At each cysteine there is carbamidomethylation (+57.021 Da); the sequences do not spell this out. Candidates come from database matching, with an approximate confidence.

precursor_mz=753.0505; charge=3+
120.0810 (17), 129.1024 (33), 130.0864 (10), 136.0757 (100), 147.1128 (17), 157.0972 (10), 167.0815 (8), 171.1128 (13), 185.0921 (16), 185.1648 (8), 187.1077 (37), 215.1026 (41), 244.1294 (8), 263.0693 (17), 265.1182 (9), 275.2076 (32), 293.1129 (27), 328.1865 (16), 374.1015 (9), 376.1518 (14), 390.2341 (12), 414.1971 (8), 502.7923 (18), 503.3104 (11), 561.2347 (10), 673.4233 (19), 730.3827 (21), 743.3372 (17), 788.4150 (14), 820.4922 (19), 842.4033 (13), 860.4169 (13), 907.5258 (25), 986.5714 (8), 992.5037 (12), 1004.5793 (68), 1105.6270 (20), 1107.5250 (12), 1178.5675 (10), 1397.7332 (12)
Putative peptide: LGQDM(ox)LSVYETPSFGLLDKK, almost certain
Calculated monoisotopic mass: 2256.1348 Da; Precursor error: -2.3 ppm; Intensity explained: 80%; Cleavages seen: 12 of 19; Observed mass: 2256.130 Da
Annotated peaks: imm F = 120.0810; y1-H2O = 129.1024; y1-NH3 = 130.0864; imm Y = 136.0757; y1 = 147.1128; int(PS-CO) = 157.0972; int(PS-H2O) = 167.0815; b2 = 171.1128; int(PS) = 185.0921; y3-NH3 2+ = 187.1077; int(DK) = 244.1294; int(DM(ox)) = 263.0693; int(YE-CO) = 265.1182; y2 = 275.2076; int(YE) = 293.1129; int(DM(ox)L) = 376.1518; y3 = 390.2341; b4 = 414.1971; y9 2+ = 502.7923; b5 = 561.2347; y6 = 673.4233; b7-H2O = 743.3372; y7 = 820.4922; b8-H2O = 842.4033; b8 = 860.4169; y8 = 907.5258; y9-H2O = 986.5714; y9 = 1004.5793; y10 = 1105.6270; y12 = 1397.7332

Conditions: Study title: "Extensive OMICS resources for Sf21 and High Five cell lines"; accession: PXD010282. Species in the dataset: Spodoptera frugiperda and Trichoplusia ni. Recorded for this sample: strain: Sf21; material: cells; extract: tryptic peptides, high pH reversed-phase prefractionated; method: MaxQuant Andromeda peak list, HCD FTMS. Digest: trypsin. The peak lists were processed by MaxQuant, which moves fragments of known charge to their 1+ m/z.